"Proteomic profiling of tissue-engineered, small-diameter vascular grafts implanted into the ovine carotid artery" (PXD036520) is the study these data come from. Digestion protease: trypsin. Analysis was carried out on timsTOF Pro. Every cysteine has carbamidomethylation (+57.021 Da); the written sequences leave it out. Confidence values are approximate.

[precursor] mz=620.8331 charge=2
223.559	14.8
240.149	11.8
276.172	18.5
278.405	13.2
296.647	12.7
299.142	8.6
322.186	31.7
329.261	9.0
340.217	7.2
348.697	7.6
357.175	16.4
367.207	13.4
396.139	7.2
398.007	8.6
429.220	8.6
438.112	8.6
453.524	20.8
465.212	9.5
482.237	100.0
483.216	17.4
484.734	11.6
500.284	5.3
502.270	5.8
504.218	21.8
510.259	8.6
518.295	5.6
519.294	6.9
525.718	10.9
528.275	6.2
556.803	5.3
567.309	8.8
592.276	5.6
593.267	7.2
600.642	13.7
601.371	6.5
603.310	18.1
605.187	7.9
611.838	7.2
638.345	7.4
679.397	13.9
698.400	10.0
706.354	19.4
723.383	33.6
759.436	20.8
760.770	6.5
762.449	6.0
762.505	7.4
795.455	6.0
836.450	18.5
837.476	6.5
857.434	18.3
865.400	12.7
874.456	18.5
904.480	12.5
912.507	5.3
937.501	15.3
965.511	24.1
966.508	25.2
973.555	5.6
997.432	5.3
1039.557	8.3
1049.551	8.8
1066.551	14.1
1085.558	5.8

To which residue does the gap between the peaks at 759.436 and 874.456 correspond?
With a residue mass of 115.027, aspartate (D) matches the gap of 115.020.

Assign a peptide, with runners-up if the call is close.
(-17.03)-QRVDQILETR, probability 0.99

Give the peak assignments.
240.149 = a2+ | 276.172 = y2+ | 296.647 = b5-H2O++ | 357.175 = internal-DQI | 367.207 = b3+ | 429.220 = y7-NH3++ | 465.212 = b4-NH3+ | 482.237 = b4+ | 500.284 = y4-H2O+ | 518.295 = y4+ | 556.803 = y9-NH3++ | 592.276 = b5-H2O+ | 593.267 = b5-NH3+ | 611.838 = precursor-H2O++ | 706.354 = b6-NH3+ | 723.383 = b6+ | 759.436 = y6+ | 836.450 = b7+ | 857.434 = y7-NH3+ | 874.456 = y7+ | 965.511 = b8+ | 966.508 = b8+ 13C | 1066.551 = b9+

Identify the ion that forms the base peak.
m/z 482.237, ion b4+, the first 4 residues (QRVD), charge 1+.

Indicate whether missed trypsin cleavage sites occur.
1 in total, after R2.

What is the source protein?
Integrin subunit alpha 7 (ITGA7, A0AC11B3C1), residues 148 to 157.